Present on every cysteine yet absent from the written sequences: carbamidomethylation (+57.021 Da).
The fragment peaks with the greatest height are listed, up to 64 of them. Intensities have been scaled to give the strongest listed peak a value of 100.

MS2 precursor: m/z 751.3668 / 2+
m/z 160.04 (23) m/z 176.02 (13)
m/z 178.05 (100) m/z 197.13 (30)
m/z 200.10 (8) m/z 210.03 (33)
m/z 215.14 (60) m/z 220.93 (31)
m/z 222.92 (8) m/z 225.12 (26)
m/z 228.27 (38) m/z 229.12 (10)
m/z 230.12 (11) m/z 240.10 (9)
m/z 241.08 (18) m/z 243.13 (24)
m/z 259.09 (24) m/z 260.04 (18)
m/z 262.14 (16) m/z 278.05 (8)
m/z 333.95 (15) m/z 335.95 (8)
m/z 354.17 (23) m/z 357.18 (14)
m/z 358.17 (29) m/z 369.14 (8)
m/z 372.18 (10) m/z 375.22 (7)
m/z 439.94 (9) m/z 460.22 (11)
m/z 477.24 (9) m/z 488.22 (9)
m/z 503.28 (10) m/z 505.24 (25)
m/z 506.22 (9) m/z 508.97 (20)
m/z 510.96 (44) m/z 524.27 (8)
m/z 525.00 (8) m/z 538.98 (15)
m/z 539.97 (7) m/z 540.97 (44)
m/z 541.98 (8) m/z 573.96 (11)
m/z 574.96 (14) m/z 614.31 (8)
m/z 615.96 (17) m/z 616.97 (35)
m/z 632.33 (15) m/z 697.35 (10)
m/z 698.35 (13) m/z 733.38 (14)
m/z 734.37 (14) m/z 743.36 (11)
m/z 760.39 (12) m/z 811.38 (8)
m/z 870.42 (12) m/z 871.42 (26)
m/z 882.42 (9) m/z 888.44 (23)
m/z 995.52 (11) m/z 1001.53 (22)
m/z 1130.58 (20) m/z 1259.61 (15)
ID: ELEELQQEQLDK (90%)
Formula: C63H104N16O26
Calculated monoisotopic mass: 1500.7308 Da
Precursor mass error: -7.8 ppm
Backbone bonds with an ion: 9 of 11
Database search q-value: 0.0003
Residues the ladder does not order: E1-L2, D11-K12
Ion assignments: 215.14 = a2, 225.12 = b2-H2O, 243.13 = b2, 262.14 = y2, 354.17 = b3-H2O, 357.18 = QLD internal, 372.18 = b3, 375.22 = y3, 503.28 = y4, 614.31 = b5, 632.33 = y5, 743.36 = y6-NH3, 760.39 = y6, 870.42 = b7, 871.42 = y7-NH3, 888.44 = y7, 1001.53 = y8, 1130.58 = y9, 1259.61 = y10

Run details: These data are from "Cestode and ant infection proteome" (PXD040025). Source organism: Temnothorax nylanderi. The digestion used trypsin. Setup: Q Exactive HF, HCD.